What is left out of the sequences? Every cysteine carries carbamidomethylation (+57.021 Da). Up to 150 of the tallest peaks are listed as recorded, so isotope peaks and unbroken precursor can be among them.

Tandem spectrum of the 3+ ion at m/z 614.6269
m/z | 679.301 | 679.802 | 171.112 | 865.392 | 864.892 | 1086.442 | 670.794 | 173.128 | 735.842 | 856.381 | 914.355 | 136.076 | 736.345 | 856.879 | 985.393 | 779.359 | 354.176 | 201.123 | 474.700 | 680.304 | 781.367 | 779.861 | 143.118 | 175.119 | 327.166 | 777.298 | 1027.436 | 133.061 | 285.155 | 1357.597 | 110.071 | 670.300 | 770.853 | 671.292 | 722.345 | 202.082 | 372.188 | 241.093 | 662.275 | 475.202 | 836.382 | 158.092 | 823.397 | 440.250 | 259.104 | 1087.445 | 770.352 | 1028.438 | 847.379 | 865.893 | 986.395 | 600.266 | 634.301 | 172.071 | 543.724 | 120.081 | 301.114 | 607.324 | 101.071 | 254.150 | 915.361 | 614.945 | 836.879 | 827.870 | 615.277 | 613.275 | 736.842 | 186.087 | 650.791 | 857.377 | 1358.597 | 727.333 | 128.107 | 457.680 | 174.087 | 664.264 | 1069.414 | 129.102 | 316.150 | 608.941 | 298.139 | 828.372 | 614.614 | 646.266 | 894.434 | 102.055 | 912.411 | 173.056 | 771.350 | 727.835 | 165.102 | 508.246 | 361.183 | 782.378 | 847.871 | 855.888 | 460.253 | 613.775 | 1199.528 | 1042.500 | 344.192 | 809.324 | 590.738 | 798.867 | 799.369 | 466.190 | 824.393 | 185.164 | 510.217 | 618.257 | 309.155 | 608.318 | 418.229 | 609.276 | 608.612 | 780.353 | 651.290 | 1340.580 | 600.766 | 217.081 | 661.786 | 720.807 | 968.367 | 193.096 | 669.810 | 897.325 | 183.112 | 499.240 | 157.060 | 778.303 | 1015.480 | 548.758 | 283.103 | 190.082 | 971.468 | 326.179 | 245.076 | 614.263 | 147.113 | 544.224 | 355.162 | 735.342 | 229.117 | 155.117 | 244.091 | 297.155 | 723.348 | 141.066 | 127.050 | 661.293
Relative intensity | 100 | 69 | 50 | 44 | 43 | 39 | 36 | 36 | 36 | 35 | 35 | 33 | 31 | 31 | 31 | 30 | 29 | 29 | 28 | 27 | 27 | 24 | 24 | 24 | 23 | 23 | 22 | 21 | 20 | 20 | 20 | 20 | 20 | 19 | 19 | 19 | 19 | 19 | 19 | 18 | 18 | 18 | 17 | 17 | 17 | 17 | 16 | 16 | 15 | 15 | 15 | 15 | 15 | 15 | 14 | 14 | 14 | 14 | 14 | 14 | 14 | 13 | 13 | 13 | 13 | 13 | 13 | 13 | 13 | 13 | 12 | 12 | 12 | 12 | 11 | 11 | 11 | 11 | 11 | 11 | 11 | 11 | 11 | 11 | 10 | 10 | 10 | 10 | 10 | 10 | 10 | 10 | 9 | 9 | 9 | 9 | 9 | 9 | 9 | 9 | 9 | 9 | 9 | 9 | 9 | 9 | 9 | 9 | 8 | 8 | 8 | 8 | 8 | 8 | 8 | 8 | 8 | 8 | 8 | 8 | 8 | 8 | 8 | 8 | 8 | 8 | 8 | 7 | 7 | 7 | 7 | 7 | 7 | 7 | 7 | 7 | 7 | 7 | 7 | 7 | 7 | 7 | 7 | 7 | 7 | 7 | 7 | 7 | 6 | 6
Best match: LGNSIGTLTAHDRDEEN - almost certain
Modifications: none
Theoretical neutral mass: 1840.8551 Da
Cleavages seen: 13 of 16
Protein: Cadherin-17 (CDH17, Q12864)
Taxon: Homo sapiens
Precursor neutral mass: 1840.859 Da
Stretches of unproven order: R13-E16
Peak identities: 133.061 -> y1 | 662.275 -> y5 | 777.298 -> y6 | 914.355 -> y7 | 457.680 -> y7++ | 985.393 -> y8 | 1086.442 -> y9 | 543.724 -> y9++ | 1199.528 -> y10 | 600.266 -> y10++ | 650.791 -> y11++ | 1357.597 -> y12 | 679.301 -> y12++ | 735.842 -> y13++ | 779.359 -> y14++ | 836.382 -> y15++ | 864.892 -> y16++ | 171.112 -> b2 | 285.155 -> b3 | 372.188 -> b4 | 244.091 -> y2-H2O | 245.076 -> y2-NH3 | 897.325 -> y7-NH3 | 968.367 -> y8-NH3 | 1069.414 -> y9-NH3 | 1340.580 -> y12-NH3 | 670.300 -> y12-H2O++ | 670.794 -> y12-NH3++ | 727.333 -> y13-NH3++ | 770.352 -> y14-H2O++ | 770.853 -> y14-NH3++ | 827.870 -> y15-NH3++ | 855.888 -> y16-H2O++ | 856.381 -> y16-NH3++ | 354.176 -> b4-H2O | 355.162 -> b4-NH3 | 143.118 -> a2 | 344.192 -> a4 | 172.071 -> int. GN | 173.128 -> int. SI-CO | 174.087 -> int. NS-CO | 183.112 -> int. SI-H2O | 201.123 -> int. SI | 202.082 -> int. NS | 241.093 -> int. GNS-H2O | 259.104 -> int. GNS | 102.055 -> immonium E | 110.071 -> immonium H | 544.224 -> y9++ isotope | 600.766 -> y10++ isotope | 651.290 -> y11++ isotope | 671.292 -> y12-NH3++ isotope | 679.802 -> y12++ isotope | 680.304 -> y12++ 2nd isotope | 727.835 -> y13-NH3++ isotope | 736.345 -> y13++ isotope | 736.842 -> y13++ 2nd isotope | 771.350 -> y14-NH3++ isotope | 778.303 -> y6 isotope | 779.861 -> y14++ isotope | 828.372 -> y15-NH3++ isotope | 836.879 -> y15++ isotope | 856.879 -> y16-NH3++ isotope | 857.377 -> y16-NH3++ 2nd isotope | 865.392 -> y16++ isotope | 865.893 -> y16++ 2nd isotope | 915.361 -> y7 isotope | 986.395 -> y8 isotope | 1087.445 -> y9 isotope | 1358.597 -> y12 isotope

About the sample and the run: Sample species: Homo sapiens. Sample details: material: colorectal tissue, microdissected cells (FFPE); clinical group: adenoma. Fragmentation = HCD.